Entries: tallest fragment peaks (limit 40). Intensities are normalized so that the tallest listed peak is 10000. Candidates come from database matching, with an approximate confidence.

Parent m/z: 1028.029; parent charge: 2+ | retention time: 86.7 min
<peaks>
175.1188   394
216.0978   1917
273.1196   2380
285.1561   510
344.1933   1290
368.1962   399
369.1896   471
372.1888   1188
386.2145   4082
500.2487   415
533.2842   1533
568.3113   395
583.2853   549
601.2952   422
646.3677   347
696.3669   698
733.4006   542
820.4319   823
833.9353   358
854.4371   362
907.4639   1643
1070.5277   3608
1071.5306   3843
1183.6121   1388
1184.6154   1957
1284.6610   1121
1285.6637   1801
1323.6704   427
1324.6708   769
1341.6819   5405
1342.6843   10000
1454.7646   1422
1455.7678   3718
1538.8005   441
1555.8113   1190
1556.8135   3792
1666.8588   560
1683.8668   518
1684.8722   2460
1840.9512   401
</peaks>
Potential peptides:
1) SQGVQTLGTIYSSSLFPNR: near certain, 99%
Chemical formula: C90H143N25O30 | Monoisotopic mass: 2054.0433 Da | Cleavages seen: 16 of 18 | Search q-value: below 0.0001 | Observed mass: 2054.043 Da | Order not shown by the fragments: S1-Q2, P17-N18
Labelled peaks: 175.1188 is y1; 216.0978 is b2; 273.1196 is b3; 285.1561 is internal QGV; 344.1933 is a4; 369.1896 is y3-NH3; 372.1888 is b4; 386.2145 is y3; 500.2487 is b5; 533.2842 is y4; 583.2853 is b6-H2O; 601.2952 is b6; 646.3677 is y5; 696.3669 is b7-H2O; 733.4006 is y6; 820.4319 is y7; 854.4371 is b9-H2O; 907.4639 is y8; 1070.5277 is y9; 1071.5306 is y9 iso1; 1183.6121 is y10; 1184.6154 is y10 iso1; 1284.6610 is y11; 1323.6704 is y12-H2O; 1341.6819 is y12; 1454.7646 is y13; 1555.8113 is y14; 1666.8588 is y15-NH3; 1683.8668 is y15

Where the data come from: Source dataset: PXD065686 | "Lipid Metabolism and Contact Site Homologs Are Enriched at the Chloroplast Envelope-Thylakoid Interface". The origin of the sample is Lathyrus oleraceus. The sample: material: chloroplast membrane fraction; extract: sucrose gradient membrane fraction, in-gel tryptic digest. The peptides come from proteins digested with trypsin. Source instrument: Orbitrap Eclipse.